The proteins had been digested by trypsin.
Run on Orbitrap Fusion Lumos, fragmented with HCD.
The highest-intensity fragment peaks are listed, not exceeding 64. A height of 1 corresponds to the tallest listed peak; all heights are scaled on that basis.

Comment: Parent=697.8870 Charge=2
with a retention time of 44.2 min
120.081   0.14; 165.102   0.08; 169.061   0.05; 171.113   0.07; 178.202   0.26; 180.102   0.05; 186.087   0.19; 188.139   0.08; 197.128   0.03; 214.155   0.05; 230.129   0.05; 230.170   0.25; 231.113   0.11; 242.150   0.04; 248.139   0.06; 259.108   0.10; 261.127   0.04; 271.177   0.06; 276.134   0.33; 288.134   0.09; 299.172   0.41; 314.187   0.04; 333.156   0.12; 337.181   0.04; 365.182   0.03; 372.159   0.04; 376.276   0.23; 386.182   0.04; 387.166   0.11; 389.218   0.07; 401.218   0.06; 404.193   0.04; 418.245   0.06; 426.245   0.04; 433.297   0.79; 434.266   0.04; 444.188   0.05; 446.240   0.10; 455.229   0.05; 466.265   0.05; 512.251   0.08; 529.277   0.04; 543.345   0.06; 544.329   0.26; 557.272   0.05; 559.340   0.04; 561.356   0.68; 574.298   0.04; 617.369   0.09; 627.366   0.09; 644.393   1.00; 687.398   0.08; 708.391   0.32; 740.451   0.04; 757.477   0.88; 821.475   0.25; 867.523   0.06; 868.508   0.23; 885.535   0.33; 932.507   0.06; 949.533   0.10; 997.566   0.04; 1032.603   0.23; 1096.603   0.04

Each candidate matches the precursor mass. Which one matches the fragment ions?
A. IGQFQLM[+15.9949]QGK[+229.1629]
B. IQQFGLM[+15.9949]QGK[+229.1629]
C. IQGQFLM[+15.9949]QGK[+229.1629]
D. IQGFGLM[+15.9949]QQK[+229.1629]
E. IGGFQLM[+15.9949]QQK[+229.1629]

The answer is IGQFQLM[+15.9949]QGK[+229.1629], option A. Matched b and y ions per candidate: 11 for A, 7 for B, 9 for C, 6 for D and 2 for E.

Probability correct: 99%
Fragment ions: y4-CH4SO (644.39), y5-CH4SO (757.48), y2 (433.30), y3 (561.36), b3 (299.17), y6-CH4SO (885.54), y4 (708.39), y3-NH3 (544.33), whole tag (230.17), y5 (821.48), y7-CH4SO (1032.60), y1 (376.28), Imm-F (120.08), internal GQF (333.16), b4 (446.24), y6 (949.53), internal FQL (389.22), b2 (171.11), a4 (418.25), y6-NH3 (932.51), a3 (271.18), y3-H2O (543.35), b5-NH3 (557.27), b5 (574.30), y7 (1096.60), internal QFQ (404.19)